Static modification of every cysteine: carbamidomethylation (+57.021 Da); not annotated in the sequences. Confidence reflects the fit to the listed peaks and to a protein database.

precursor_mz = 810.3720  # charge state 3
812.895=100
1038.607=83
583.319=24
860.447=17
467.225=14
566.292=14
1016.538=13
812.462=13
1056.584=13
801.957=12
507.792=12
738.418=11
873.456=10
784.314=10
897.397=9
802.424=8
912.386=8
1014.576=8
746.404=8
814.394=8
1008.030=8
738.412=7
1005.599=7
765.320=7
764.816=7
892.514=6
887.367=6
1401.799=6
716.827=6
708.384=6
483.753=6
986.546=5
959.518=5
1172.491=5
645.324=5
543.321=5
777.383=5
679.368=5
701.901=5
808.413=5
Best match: N[+0.9840]GYGDYLIEEEEGVNDQSVVAK - 80% / other - 20%
Identified fragments: 746.404 y7, 784.314 b7, 814.394 y15-H2O^2, 860.447 y8, 897.397 b8, 959.518 y9, 1016.538 y10

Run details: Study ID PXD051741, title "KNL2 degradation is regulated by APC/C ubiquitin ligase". Sample source (organism): Arabidopsis thaliana. Recorded for this sample: extract: IgG bead affinity purification, in-gel tryptic digest. Enzymatic digestion was performed using trypsin. The experiment used maXis as its mass spectrometer.